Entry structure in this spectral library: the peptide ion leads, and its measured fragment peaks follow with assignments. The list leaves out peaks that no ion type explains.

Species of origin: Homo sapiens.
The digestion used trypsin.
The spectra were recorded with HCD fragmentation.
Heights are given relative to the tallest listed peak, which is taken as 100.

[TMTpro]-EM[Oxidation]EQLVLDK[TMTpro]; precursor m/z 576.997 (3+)
838.393   100 <b4>, 679.430   88 <y3>, 566.346   84 <y2>, 451.321   81 <y1>, 581.293   73 <b2>, 434.258   43 <b1>
951.477   43 <b5>, 710.337   35 <b3>, 305.215   27 <cleaved tag>, 778.500   23 <y4>, 934.455   18 <b5-NH3>
How sure: 99%

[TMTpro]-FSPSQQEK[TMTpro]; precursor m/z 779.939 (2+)
452.283   100 <b1>, 1020.563   93 <y6>, 539.314   88 <b2>, 451.320   74 <y1>, 305.215   57 <cleaved tag>, 1107.593   56 <y7>
424.289   43 <a1>, 580.362   38 <y2>, 708.420   36 <y3>, 851.460   30 <b5>, 979.515   28 <b6>, 723.398   20 <b4>
923.512   20 <y5>, 836.478   20 <y4>, 511.321   18 <a2>, 691.395   12 <y3-NH3>, 771.431   12 <p-NH3++>, 823.460   11 <a5>
819.456   10 <y4-NH3>, 570.252   10 <int PSQQE>, 1003.534   9 <y6-NH3>, 770.935   9 <p-H2O++>, 833.445   8 <b5-H2O>
How sure: 99%

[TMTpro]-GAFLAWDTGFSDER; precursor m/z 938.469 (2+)
304.161   100 <y2>, 811.356   91 <y7>, 175.119   50 <y1>, 764.464   28 <b5>, 580.343   26 <b3>, 693.426   24 <b4>
433.274   17 <b2>, 1065.569   14 <b7>, 1183.499   11 <y10>, 159.091   11 <imm W>, 362.237   10 <b1>, 120.081   10 <imm F>
926.383   9 <y8>, 287.135   9 <y2-NH3>, 710.308   9 <y6>, 1112.462   8 <y9>, 1296.585   8 <y11>, 552.347   7 <a3>
305.215   7 <cleaved tag>, 158.092   7 <y1-NH3>, 665.432   6 <a4>, 405.279   6 <a2>, 1443.650   5 <y12>, 793.346   5 <y7-H2O>
286.151   5 <y2-H2O>, 112.087   5 <imm R-NH3>, 794.335   4 <y7-NH3>
How sure: 99%